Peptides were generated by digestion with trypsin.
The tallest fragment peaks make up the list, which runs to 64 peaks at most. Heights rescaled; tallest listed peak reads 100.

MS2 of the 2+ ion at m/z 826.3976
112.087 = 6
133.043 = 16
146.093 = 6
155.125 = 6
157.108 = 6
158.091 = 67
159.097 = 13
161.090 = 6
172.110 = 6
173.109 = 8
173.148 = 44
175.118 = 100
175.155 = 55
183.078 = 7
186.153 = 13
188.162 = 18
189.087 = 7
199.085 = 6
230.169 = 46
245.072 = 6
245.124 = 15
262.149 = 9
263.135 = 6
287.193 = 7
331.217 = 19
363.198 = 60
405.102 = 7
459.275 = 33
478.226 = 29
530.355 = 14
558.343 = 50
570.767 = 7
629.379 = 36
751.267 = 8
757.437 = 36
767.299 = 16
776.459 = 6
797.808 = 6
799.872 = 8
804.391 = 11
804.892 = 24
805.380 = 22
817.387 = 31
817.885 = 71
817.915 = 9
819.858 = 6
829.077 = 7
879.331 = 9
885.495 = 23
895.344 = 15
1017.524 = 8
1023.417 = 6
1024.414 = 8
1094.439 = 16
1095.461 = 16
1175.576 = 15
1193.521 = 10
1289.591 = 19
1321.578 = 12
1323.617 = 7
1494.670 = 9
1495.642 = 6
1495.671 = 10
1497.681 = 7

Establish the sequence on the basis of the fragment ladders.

The precursor m/z of 826.3976 at charge 2+ translates to a neutral mass of 1650.781 Da.

y ions read from the C-terminal end; the starting point is water plus a proton (19.018):
y1 175.118: +156.100 = R
y2 262.149: +87.031 = S
y3 363.198: +101.049 = T
y4 478.226: +115.028 = D
y6 767.299: +289.073 = a gap (could be C(+57.02) + E, in either order)
y7 895.344: +128.045 = Q
y8 1023.417: +128.073 = Q
y9 1094.439: +71.022 = A
y10 1193.521: +99.082 = V
y ion 1321.578: +128.057 = a gap (could be Q, or A + G, in either order)
Subtracting the last y ion from MH+: 330.21 = T with the terminal +229.16

For the b series, read from the N-terminus and start from a proton (1.007):
b1 331.217: +330.210 = T with the terminal +229.16
b ion 459.275: +128.058 = a gap (could be Q, or A + G, in either order)
b ion 558.343: +99.068 = V
b ion 629.379: +71.036 = A
b ion 757.437: +128.058 = Q
b ion 885.495: +128.058 = Q
b ion 1289.591: +404.096 = unidentified residues
Delta mass, final b ion to full peptide (MH+ minus water): 344.19 = unidentified residues

Reading, N- to C-terminus: (+229.16)-T[128.058 Da]VAQQ[289.073 Da]DTSR (unresolved stretches are given as masses).

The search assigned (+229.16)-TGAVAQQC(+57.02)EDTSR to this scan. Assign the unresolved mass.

128.058 Da is GA, whose residues add up to 128.059.
289.073 Da is C(+57.02)E, whose residues add up to 289.073.
Calculated mass 1650.783 Da; observed 1650.781 Da.

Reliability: 0.99
Assigned peaks: 112.087 immonium R-NH3, 133.043 immonium C(cam), 157.108 y1-H2O+, 158.091 y1-NH3+, 161.090 internal TS-CO, 175.118 y1+, 189.087 internal TS, 230.169 cleaved tag, 245.124 y2-NH3+, 262.149 y2+, 331.217 b1+, 363.198 y3+, 459.275 b3+, 478.226 y4+, 558.343 b4+, 629.379 b5+, 757.437 b6+, 767.299 y6+, 817.387 parent-H2O++, 817.885 parent-NH3++, 885.495 b7+, 895.344 y7+, 1023.417 y8+, 1094.439 y9+, 1193.521 y10+, 1289.591 b10+, 1321.578 y12+